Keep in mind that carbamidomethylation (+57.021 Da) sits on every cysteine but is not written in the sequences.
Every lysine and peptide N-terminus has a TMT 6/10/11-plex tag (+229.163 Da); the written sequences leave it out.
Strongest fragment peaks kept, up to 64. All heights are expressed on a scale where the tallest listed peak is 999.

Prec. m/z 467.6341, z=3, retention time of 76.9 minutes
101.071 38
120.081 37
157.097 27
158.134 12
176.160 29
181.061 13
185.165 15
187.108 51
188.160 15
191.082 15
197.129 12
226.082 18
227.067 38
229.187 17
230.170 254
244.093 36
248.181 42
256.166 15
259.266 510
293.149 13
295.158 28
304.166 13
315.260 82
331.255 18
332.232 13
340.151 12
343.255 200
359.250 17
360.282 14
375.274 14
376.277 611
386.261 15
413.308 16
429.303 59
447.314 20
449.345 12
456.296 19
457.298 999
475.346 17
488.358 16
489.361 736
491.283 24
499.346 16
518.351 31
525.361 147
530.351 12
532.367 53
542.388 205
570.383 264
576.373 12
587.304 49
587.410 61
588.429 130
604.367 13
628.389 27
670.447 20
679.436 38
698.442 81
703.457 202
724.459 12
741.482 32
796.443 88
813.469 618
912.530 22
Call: INIQDVLK (prob. 0.99)
Modifications: only the fixed ones
Molecular formula: C58[13C]8H115N13[15N]2O17
Calculated mass: 1399.8804 Da
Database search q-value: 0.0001
Source protein: Spore germination protein KC (gerKC, P49941)
Residues: 180-187
Species: Bacillus subtilis
Measured neutral mass: 1399.880 Da
Order not fixed by the main ion series: none
Annotation: 101.071 is immonium Q, 230.170 is intact tag, 244.093 is int. QD, 315.260 is a1, 343.255 is b1, 359.250 is y1-NH3, 376.277 is y1, 429.303 is a2, 457.298 is b2, 489.361 is y2, 542.388 is a3, 570.383 is b3, 588.429 is y3, 670.447 is a4, 698.442 is b4, 703.457 is y4, 796.443 is b5-NH3, 813.469 is b5, 912.530 is b6

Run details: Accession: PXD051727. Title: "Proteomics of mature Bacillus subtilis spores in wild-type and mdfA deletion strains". Sample source (organism): Bacillus subtilis PY79. Peptides were generated by digestion with trypsin. Mass spectrometer: Orbitrap Fusion.